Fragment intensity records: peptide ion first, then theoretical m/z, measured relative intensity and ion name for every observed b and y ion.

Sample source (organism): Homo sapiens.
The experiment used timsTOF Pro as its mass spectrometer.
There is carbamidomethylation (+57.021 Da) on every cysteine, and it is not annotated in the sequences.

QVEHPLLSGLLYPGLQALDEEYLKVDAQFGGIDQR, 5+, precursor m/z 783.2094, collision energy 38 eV
303.178 21 y2
409.232 56 b7++
418.204 38 y3
481.259 61 b9++
531.289 14 y4
537.801 41 b10++
588.310 27 y5
594.343 38 b11++
645.331 100 y6
704.373 19 b6
752.912 32 b14++
792.400 34 y7
805.420 36 y14++
817.457 29 b7
920.458 35 y8
934.463 51 y16++
961.510 40 b9
991.496 46 y9
991.976 40 y17++
1048.518 25 y18++
1074.594 46 b10
1084.037 42 y19++
1106.522 28 y10
1187.678 16 b11
1205.591 25 y11
1333.686 27 y12
1350.742 28 b12

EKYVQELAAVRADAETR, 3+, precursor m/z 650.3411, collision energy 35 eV
276.167 44 y2
421.208 58 b3
476.246 80 y4
520.277 53 b4
530.281 71 y10++
586.823 70 y11++
648.335 40 b5
651.344 42 y12++
662.310 47 y6
715.373 90 y13++
764.908 100 y14++
818.411 40 y7
846.439 68 y15++
1172.638 6 y11

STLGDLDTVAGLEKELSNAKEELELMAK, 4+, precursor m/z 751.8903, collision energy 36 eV
349.190 69 y3
474.219 85 b5
681.850 38 y12++
704.401 68 y6
738.392 22 y13++
902.447 100 b9
931.482 74 y16++
962.486 52 y8
1016.535 48 y18++
1052.054 67 y19++
1101.588 67 y20++
1207.619 92 b23++
1209.625 88 y22++

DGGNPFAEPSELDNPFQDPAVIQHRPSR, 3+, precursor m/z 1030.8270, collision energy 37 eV
447.257 100 y7++
588.241 62 b6
659.278 62 b7
788.321 99 b8
881.461 52 y15++
1152.080 100 y20++
1216.601 69 y21++
1252.120 53 y22++
1647.871 8 y14

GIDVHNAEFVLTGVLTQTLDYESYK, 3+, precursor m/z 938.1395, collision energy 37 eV
397.208 70 y3
522.267 58 b5
541.767 73 b10++
636.310 64 b6
648.833 100 b12++
677.344 83 b13++
689.314 6 y5
707.347 48 b7
726.878 54 b14++
730.369 6 y12++
758.880 64 y13++
783.420 55 b15++
804.341 15 y6
833.944 68 b16++
897.973 53 b17++
917.425 73 y7
983.458 36 b9
1018.473 78 y8
1082.526 20 b10
1144.084 45 b21++
1146.531 16 y9
1195.611 49 b11
1247.579 30 y10
1353.680 20 b13
1360.663 38 y11
1378.195 6 y24++

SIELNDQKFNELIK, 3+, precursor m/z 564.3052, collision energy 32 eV
260.197 40 y2
373.281 44 y3
502.324 37 y4
624.833 70 y10++
672.320 56 b6
681.375 100 y11++
763.435 21 y6
891.530 55 y7
1134.615 84 y9
1248.658 35 y10

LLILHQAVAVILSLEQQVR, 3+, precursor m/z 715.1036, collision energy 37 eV
274.187 38 y2
395.253 53 b7++
480.305 100 b9++
529.840 39 b10++
530.305 44 y4
659.347 19 y5
789.498 17 b7
859.463 19 y7
888.567 39 b8
959.604 26 b9
972.547 5 y8
1058.672 21 b10
1171.756 6 b11
1184.700 20 y10

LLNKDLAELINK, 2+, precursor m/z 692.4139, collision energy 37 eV
341.218 100 b3
584.340 60 b5
616.366 43 y5
687.404 47 y6
800.488 44 y7
897.504 47 b8
915.515 72 y8
1010.588 67 b9
1157.652 39 y10

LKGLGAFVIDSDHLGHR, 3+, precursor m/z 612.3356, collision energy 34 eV
369.199 58 y3
525.260 100 y9++
648.328 63 y11++
712.357 12 y13++
797.410 60 y15++
821.401 40 y7
936.428 56 y8
1049.512 56 y9
1148.581 56 y10